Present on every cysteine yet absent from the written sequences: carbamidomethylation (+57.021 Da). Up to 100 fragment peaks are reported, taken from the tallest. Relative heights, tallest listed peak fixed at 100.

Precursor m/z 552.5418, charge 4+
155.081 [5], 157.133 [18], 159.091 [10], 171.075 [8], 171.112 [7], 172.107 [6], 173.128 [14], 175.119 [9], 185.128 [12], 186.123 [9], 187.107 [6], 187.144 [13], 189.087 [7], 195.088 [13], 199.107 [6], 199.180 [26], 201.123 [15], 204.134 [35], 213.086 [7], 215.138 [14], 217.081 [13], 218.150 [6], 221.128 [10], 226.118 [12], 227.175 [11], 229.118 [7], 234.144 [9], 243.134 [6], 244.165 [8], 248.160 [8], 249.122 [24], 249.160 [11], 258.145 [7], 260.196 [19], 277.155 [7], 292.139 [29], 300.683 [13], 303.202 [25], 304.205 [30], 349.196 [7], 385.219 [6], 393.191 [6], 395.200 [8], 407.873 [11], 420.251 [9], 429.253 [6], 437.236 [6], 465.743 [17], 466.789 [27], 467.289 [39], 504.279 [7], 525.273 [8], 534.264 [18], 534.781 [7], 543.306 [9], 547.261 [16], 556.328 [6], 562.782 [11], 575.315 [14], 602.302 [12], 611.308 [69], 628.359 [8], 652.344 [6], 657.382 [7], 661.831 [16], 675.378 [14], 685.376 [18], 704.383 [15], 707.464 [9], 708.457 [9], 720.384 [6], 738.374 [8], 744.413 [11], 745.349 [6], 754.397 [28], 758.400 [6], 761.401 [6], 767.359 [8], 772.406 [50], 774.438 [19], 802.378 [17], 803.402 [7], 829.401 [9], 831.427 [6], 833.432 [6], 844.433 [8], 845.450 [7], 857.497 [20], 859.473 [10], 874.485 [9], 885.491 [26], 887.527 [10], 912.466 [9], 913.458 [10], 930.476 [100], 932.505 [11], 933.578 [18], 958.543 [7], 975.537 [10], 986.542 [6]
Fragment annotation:
- a2, 157.13
- Imm-W, 159.09
- b2, 185.13
- y2, 248.16
- int(GSL), 258.15
- int(PGH), 292.14
- y3, 385.22
- y10 3+, 407.87
- y7 2+, 465.74
- y8-H2O 2+, 525.27
- y18 4+, 534.78
- y9 2+, 562.78
- y10-H2O 2+, 602.30
- y10 2+, 611.31
- b5, 628.36
- a6, 657.38
- y11 2+, 661.83
- b6, 685.38
- y5, 704.38
- a7, 744.41
- b7-H2O, 754.40
- b7, 772.41
- y6, 833.43
- a8, 857.50
- b8, 885.49
- y7-H2O, 912.47
- y7-NH3, 913.46
- y7, 930.48
- a9, 958.54
- b9, 986.54
Assignment: ALRTWGSLTPGHPEYRHTK [secure, 99%]
Mods: none; Formula: C99H151N31O27; Calculated mass: 2206.1396 Da; Mass error: -0.7 ppm; Intensity explained: 41%; Backbone bonds with an ion: 13 of 18; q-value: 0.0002; Precursor neutral mass: 2206.138 Da; Order not fixed by the main ion series: R3-W5, G11-H12, Y15-R16, T18-K19

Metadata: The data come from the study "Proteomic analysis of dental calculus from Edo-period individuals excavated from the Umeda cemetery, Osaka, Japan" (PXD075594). Recorded for this sample: organism: Homo sapiens; material: dental calculus (archaeological). Proteins were subjected to digestion with trypsin. The fragmentation method was HCD, and the measurements were made on Q Exactive Plus.